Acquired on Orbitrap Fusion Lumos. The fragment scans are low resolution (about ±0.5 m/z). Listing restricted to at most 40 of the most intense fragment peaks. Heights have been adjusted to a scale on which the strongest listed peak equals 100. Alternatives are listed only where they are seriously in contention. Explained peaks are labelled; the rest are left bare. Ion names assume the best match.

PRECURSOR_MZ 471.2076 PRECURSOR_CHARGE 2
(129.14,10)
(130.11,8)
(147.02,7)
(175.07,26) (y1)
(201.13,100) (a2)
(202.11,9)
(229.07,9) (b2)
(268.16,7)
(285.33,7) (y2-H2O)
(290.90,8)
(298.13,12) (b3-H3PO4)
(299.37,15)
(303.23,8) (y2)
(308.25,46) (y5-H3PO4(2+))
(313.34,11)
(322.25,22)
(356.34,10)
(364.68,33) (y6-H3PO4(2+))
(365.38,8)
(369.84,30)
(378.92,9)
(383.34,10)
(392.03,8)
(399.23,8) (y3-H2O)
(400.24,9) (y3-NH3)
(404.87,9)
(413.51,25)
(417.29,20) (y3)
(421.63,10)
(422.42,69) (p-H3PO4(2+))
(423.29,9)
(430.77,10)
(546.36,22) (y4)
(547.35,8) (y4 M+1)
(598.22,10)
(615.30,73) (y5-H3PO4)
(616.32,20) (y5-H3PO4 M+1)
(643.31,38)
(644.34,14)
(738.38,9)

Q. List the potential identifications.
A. {"DIS[Phospho]ENKR": "85%", "something unlisted": "15%"}

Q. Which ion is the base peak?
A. What appears at m/z 201.13 is a2, namely the first 2 residues (DI), charge 1+, minus CO.

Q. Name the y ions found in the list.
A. y1, y2, y3 and y4.

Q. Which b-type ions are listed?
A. b2.